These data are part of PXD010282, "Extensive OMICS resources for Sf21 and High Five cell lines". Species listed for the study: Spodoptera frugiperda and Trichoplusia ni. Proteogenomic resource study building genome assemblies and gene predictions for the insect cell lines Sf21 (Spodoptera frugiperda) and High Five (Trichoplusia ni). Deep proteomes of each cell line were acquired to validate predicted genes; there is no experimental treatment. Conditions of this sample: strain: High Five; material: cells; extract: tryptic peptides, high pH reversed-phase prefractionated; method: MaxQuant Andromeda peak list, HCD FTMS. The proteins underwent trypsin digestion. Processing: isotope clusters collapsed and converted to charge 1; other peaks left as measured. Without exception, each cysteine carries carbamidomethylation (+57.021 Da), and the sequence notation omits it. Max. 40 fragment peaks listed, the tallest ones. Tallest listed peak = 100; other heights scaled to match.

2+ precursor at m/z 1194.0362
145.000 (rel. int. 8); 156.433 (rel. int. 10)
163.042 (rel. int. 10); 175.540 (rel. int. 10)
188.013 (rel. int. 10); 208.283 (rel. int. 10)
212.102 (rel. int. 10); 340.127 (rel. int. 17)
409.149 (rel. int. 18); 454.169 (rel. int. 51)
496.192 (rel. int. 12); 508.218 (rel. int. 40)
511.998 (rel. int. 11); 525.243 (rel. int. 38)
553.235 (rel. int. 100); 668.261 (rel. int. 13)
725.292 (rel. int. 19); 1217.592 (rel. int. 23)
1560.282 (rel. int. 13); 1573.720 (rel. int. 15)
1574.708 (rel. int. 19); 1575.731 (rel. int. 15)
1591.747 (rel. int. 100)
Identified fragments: {"y11": 1217.592, "y14 +PNY": 1591.747, "b3 +(pyro)-QNN": 340.127, "b4 +N": 454.169, "b5 +V": 553.235, "b6 +D": 668.261, "b7 +G": 725.292, "y14-H2O": 1573.720, "y14-NH3": 1574.708, "a5": 525.243, "int(PN)": 212.102}
Potential peptides:
1. (pyro)-QNNNVDGAPNYSTEANFGNLHK [high]
Modifications: cyclisation to pyroglutamate on the N-terminus
Monoisotopic mass: 2386.0574 Da
Precursor mass error: +0.2 ppm
Share of listed intensity explained: 71%
Bond coverage: 7 of 21
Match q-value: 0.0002
From protein: 5'-3' exoribonuclease 1 (LOC113502334, A0A7E5WHN5)